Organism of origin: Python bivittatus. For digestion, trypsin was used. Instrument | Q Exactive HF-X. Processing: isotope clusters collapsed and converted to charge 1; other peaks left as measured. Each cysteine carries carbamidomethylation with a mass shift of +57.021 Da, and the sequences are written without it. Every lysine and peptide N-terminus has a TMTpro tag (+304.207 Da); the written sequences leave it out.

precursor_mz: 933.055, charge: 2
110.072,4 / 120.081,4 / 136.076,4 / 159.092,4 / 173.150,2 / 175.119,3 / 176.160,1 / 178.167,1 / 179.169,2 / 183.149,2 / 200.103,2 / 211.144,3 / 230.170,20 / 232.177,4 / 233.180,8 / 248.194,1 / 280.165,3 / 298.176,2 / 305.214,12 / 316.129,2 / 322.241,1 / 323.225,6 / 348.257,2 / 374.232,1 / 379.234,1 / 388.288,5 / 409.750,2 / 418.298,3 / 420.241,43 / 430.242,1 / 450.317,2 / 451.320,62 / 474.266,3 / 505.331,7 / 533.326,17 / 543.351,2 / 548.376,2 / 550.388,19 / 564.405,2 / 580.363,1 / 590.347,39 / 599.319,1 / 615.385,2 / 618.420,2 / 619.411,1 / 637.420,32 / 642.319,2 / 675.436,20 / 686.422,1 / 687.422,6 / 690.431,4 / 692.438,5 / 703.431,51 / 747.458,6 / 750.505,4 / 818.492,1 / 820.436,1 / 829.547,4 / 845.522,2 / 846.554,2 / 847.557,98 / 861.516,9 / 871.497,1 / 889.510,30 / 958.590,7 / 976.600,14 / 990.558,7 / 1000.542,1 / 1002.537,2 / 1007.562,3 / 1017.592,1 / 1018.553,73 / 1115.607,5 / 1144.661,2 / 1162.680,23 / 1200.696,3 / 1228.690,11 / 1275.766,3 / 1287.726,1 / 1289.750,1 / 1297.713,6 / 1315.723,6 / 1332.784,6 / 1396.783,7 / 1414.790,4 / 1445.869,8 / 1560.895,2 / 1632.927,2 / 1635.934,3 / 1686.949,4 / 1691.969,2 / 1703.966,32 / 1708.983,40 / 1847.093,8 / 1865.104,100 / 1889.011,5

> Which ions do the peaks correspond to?
immonium W: 159.092
int PL-CO: 183.149
int PL: 211.144
int PLS-H2O: 280.165
int PLS: 298.176
whole tag: 305.214
int WE: 316.129
b1: 420.241
y1: 451.320
a2: 505.331
b2: 533.326
y2: 550.388
b3: 590.347
y3-H2O: 619.411
y3: 637.420
a4: 675.436
b4: 703.431
y4: 750.505
y5-H2O: 829.547
y5: 847.557
a5: 861.516
b5-H2O: 871.497
b5: 889.510
y6-H2O: 958.590
y6: 976.600
a6: 990.558
b6-H2O: 1000.542
b6: 1018.553
b7: 1115.607
y7-H2O: 1144.661
y7: 1162.680
a8: 1200.696
b8: 1228.690
y8: 1275.766
a9: 1287.726
b9-H2O: 1297.713
b9: 1315.723
y9: 1332.784
b10-H2O: 1396.783
b10: 1414.790
y10: 1445.869
precursor: 1865.104

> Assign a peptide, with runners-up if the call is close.
DLGIWEPLSVK (confidence 99%)